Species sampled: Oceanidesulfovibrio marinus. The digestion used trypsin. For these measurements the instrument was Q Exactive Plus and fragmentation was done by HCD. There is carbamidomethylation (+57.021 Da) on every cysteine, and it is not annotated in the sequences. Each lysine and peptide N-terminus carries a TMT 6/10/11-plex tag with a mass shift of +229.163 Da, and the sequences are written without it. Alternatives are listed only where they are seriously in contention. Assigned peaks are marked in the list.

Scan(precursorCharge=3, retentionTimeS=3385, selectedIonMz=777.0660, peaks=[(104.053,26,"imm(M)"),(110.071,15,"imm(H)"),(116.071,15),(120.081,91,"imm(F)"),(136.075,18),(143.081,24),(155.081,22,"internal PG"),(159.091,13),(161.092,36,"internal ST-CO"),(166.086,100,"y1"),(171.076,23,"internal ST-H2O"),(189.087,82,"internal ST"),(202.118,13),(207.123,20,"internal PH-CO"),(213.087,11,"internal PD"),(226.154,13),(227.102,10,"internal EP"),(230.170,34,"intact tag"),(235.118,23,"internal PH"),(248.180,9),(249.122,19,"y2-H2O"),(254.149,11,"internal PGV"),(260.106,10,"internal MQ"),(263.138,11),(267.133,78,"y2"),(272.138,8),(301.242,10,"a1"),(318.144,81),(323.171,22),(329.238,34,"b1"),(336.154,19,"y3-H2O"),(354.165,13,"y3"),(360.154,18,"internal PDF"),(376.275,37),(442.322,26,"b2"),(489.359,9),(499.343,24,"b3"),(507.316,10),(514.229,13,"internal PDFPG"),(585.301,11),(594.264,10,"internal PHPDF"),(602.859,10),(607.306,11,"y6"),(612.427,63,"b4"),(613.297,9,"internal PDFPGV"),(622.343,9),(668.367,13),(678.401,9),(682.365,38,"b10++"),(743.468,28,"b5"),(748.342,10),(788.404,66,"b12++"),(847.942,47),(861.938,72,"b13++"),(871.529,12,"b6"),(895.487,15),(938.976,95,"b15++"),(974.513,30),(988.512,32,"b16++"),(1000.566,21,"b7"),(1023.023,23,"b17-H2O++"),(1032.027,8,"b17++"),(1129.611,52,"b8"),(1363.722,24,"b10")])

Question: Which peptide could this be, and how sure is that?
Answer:
1. VLGIMQEEPHPDFPGVSTF - 0.99

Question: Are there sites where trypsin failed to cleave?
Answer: Zero missed sites.

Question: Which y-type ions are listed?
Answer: y1, y2, y3 and y6.

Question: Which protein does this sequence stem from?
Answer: Tripartite tricarboxylate transporter substrate binding protein (DQK91_02585, A0A6P1ZQS4), residues 217 to 235.

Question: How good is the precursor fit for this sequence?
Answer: The theoretical value, m/z 777.0627, yields a relative error of +4.2 ppm.